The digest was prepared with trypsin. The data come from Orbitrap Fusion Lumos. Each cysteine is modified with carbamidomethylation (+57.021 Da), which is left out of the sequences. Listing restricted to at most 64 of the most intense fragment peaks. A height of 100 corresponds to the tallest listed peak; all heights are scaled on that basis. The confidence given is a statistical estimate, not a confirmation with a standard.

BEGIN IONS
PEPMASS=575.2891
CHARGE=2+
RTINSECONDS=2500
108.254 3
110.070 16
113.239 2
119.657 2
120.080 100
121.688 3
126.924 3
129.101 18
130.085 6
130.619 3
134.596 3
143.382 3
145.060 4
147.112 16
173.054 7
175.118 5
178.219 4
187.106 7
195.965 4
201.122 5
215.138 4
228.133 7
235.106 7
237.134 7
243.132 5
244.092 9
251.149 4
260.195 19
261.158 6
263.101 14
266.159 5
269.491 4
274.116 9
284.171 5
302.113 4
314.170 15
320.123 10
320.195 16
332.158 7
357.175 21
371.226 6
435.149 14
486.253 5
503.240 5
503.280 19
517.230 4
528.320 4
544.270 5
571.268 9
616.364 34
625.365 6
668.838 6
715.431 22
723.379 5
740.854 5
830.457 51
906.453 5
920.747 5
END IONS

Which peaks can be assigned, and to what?
120.080: immonium F, 129.101: y1-H2O+, 130.085: y1-NH3+, 145.060: a2+, 147.112: y1+, 173.054: b2+, 215.138: internal-EL-CO, 228.133: internal-LN, 235.106: internal-FD-CO, 243.132: internal-EL, 244.092: internal-NE, 260.195: y2+, 263.101: internal-FD, 302.113: b3-H2O+, 320.123: b3+, 357.175: internal-LNE, 371.226: y3-H2O+, 435.149: b4+, 486.253: y4-NH3+, 503.280: y4+, 616.364: y5+, 715.431: y6+, 830.457: y7+

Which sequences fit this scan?
* N[Deamidated]GFDVLNELK: 98%

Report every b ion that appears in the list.
b2, b3 and b4.

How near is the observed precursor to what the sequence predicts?
We calculate m/z 575.2930, so the error is -6.7 ppm.